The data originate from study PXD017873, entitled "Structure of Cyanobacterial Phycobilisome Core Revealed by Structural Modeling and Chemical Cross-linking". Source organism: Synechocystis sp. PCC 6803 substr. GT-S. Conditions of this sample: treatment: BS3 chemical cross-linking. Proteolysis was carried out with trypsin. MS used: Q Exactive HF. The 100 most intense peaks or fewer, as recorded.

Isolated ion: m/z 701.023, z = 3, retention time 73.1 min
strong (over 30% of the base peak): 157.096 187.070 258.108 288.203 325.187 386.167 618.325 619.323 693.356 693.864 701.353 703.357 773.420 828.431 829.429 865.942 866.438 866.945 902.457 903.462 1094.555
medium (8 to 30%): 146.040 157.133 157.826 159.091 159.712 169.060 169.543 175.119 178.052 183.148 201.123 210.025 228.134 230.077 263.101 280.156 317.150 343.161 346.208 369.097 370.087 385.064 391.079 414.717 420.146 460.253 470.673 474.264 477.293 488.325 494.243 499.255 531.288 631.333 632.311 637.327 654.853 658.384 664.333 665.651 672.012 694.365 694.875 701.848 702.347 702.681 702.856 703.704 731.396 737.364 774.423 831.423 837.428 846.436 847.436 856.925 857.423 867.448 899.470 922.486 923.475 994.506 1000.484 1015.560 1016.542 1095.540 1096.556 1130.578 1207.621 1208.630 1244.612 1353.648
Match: EGAIGTVQ(deam)HLTFDLSAGDLR
Estimated probability: 95%
Other contenders: n/a
Modified residues: deamidation on Q8; Chemical formula: C91H145N25O32; Intensity explained: 45%; From protein: Ferredoxin--NADP reductase (petH, Q55318); Taxon: Synechocystis sp.; Observed mass: 2100.047 Da
Annotated peaks: 175.119 y1, 288.203 y2, 460.253 y4, 531.288 y5, 618.325 y6, 731.396 y7, 846.436 y8, 1094.555 y10, 1207.621 y11, 737.364 y13^2, 837.428 y15^2, 865.942 y16^2, 922.486 y17^2, 187.070 b2, 258.108 b3, 828.431 y8-H2O, 414.717 y8-H2O^2, 664.333 y12-NH3^2, 856.925 y16-H2O^2, 857.423 y16-NH3^2, 169.060 b2-H2O, 1353.648 b13-NH3, 201.123 TV internal, 263.101 FD internal, 619.323 y6 M+1, 829.429 y8-H2O M+1, 847.436 y8 M+1, 866.438 y16^2 M+1, 866.945 y16^2 M+2, 867.448 y16^2 M+3, 1208.630 y11 M+1